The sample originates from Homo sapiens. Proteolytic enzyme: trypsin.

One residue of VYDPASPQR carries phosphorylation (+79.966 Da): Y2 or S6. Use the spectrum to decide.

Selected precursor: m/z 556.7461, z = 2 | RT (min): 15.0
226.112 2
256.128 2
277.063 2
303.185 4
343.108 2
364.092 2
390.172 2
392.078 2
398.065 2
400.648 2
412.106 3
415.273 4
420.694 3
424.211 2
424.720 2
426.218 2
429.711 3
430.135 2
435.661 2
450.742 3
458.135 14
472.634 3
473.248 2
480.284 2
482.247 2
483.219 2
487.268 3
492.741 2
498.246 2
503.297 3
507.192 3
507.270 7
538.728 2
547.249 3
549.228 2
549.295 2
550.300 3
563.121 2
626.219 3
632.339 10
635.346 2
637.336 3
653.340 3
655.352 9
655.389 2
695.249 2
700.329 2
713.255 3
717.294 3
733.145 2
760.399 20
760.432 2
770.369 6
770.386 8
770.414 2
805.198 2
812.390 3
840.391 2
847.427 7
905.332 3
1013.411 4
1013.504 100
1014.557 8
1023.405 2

The site that agrees with b3 at 458.135, y6 at 655.352 and y7 at 770.386 is Y2 and not S6. site: Y2 | peptide: VY(ph)DPASPQR.

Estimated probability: 99%
What each peak is: 487.268 is y4; 655.352 is y6; 770.386 is y7; 1013.411 is y8; 343.108 is b2; 458.135 is b3; 626.219 is b5; 713.255 is b6; 637.336 is y6-H2O; 695.249 is b6-H2O; 430.135 is a3